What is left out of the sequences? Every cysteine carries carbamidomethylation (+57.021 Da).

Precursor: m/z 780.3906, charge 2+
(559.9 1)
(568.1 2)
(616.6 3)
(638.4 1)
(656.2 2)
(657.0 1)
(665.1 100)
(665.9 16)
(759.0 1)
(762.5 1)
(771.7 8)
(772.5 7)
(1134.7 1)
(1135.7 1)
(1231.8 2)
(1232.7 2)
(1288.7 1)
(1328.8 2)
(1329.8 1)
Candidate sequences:
* CAPPPANTLSAHAPR (fairly high)
Modified residues: only the fixed ones | Molecular formula: C66H106N22O20S | Calculated monoisotopic mass: 1558.7674 Da | Error: -0.5 ppm | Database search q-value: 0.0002 | Residues whose order the peaks leave open: C1-A2, P4-L9, S10-A13, P14-R15
Labelled peaks: 616.6: y12^2 | 638.4: y6 | 665.1: y13^2 | 771.7: precursor-H2O^2 | 1231.8: y12 | 1232.7: y12 isotope | 1288.7: b13

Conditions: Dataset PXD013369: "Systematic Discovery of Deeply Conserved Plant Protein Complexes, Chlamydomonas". The sample derives from Chlamydomonas reinhardtii. Experimental condition: run type: fraction series; strain: UTEX 2337 (cell wall-less); material: whole cells; extract: nuclear extract (CelLytic PN kit); method: size exclusion fractionation (BioSep-SEC-s4000), Orbitrap Fusion; fraction: 27. Proteins were digested with trypsin. Fragment m/z values are accurate only to about 0.5.